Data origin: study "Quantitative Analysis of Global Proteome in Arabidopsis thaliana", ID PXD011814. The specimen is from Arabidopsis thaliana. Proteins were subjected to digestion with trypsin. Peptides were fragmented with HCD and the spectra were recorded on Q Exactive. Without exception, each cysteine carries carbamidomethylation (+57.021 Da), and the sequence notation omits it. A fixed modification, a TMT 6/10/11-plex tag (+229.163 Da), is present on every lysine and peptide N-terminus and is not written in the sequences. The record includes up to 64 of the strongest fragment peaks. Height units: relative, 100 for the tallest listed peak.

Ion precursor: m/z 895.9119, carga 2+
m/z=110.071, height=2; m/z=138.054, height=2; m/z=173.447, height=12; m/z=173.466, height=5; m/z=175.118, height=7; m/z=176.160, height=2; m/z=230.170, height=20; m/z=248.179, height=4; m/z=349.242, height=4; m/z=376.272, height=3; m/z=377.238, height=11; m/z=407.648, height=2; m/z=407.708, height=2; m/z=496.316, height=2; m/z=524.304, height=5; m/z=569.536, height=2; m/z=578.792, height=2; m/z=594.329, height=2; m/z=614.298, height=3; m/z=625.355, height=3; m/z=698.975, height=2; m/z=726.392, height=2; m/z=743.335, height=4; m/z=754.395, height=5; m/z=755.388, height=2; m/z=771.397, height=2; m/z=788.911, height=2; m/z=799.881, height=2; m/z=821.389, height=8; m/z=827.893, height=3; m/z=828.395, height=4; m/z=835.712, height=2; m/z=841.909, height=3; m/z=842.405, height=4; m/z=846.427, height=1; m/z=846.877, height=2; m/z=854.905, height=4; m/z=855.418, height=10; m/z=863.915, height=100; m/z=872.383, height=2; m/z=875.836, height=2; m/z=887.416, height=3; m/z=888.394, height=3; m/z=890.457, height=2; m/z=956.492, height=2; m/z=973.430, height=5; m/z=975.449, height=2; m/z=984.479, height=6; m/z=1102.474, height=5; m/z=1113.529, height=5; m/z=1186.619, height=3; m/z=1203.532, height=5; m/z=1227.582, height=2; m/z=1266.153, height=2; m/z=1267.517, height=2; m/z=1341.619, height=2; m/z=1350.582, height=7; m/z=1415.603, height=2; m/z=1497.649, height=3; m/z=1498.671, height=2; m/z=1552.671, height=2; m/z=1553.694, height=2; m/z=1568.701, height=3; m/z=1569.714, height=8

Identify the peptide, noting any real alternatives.
FFTETEENNQM(ox)R
Estimated probability: 99%
Also possible: -

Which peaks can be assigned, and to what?
175.118 is y1; 230.170 is cleaved tag; 349.242 is a1; 377.238 is b1; 496.316 is a2; 524.304 is b2; 614.298 is y5-CH4SO; 625.355 is b3; 754.395 is b4; 863.915 is parent-CH4SO(2+); 872.383 is y7-CH4SO; 887.416 is parent-NH3(2+); 956.492 is a6; 973.430 is y8-CH4SO; 984.479 is b6; 1102.474 is y9-CH4SO; 1113.529 is b7; 1227.582 is b8; 1267.517 is y10; 1341.619 is b9; 1350.582 is y11-CH4SO

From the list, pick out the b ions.
b1, b2, b3, b4, b6, b7, b8 and b9.

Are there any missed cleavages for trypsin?
Zero.

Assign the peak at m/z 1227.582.
m/z 1227.582 is assigned as b8, that is, the first 8 residues (FFTETEEN), charge 1+.